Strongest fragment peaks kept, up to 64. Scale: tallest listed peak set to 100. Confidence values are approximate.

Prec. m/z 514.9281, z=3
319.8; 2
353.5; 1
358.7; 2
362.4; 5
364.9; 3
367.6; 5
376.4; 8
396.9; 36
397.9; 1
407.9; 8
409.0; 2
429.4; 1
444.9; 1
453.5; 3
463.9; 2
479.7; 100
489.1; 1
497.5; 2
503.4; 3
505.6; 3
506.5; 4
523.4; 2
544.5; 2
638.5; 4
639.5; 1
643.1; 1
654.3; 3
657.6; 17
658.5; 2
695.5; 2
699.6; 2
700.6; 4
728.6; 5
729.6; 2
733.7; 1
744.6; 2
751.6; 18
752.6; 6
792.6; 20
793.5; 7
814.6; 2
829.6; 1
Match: TQGTHLLPGDGYQR
ID confidence: 0.90
Other contenders: none close
Elemental formula: C66H103N21O22
Calculated mass: 1541.7587 Da
Error: +2.5 ppm
Backbone bonds with an ion: 3 of 13
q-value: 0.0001
Protein match: glutathione transferase (SELMODRAFT_125797, D8SVE8)
Species: Selaginella moellendorffii
Residues the ladder does not order: T1-Q2, G3-L7, G9-R14
Fragment annotation:
mz,ion
695.5,y6
792.6,y7 +P
396.9,y7^2
657.6,y12^2
751.6,b7
376.4,b7^2
752.6,b7 13C
793.5,y7 13C

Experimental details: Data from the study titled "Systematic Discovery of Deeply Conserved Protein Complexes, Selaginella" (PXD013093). Derived from Selaginella moellendorffii. Experimental condition: run type: fraction series; material: green tissue; extract: native protein extract, size exclusion chromatography; fraction: SEC fraction 26. The sample was digested using trypsin. These spectra were measured on Orbitrap Fusion Lumos. Fragment tolerance: 0.5 m/z.